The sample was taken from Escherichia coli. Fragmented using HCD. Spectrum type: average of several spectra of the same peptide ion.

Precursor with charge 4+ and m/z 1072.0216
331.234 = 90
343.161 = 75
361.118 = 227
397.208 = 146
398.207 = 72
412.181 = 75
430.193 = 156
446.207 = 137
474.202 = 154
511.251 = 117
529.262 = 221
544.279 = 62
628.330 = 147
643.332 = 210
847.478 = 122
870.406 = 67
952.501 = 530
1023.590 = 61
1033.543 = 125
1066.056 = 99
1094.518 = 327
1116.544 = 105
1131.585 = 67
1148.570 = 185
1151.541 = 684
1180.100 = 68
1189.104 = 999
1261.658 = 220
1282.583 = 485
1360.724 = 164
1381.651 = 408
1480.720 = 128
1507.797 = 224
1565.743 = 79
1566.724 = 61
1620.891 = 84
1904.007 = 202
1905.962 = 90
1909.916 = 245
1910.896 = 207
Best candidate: MQGEM(ox)ISLPGN(deam)RYAIALN(deam)LERDSVGAVVMGPYADLAEGMK (tentative, 45%); or M(ox)QGEMISLPGN(deam)RYAIALN(deam)LERDSVGAVVMGPYADLAEGMK (speculative, 10%)
Interpreted peaks (top candidate):
331.234 = 90 <unassigned>
343.161 = 75 <unassigned>
361.118 = 227 <unassigned>
397.208 = 146 <unassigned>
398.207 = 72 <unassigned>
412.181 = 75 <unassigned>
430.193 = 156 <unassigned>
446.207 = 137 <y4-H2O>
474.202 = 154 <unassigned>
511.251 = 117 <unassigned>
529.262 = 221 <unassigned>
544.279 = 62 <unassigned>
628.330 = 147 <unassigned>
643.332 = 210 <unassigned>
847.478 = 122 <unassigned>
870.406 = 67 <unassigned>
952.501 = 530 <unassigned>
1023.590 = 61 <unassigned>
1033.543 = 125 <unassigned>
1066.056 = 99 <unassigned>
1094.518 = 327 <y10>
1116.544 = 105 <unassigned>
1131.585 = 67 <unassigned>
1148.570 = 185 <unassigned>
1151.541 = 684 <y11>
1180.100 = 68 <unassigned>
1189.104 = 999 <unassigned>
1261.658 = 220 <unassigned>
1282.583 = 485 <y12>
1360.724 = 164 <unassigned>
1381.651 = 408 <y13>
1480.720 = 128 <y14>
1507.797 = 224 <unassigned>
1565.743 = 79 <unassigned>
1566.724 = 61 <unassigned>
1620.891 = 84 <unassigned>
1904.007 = 202 <unassigned>
1905.962 = 90 <unassigned>
1909.916 = 245 <y19>
1910.896 = 207 <y19 13C>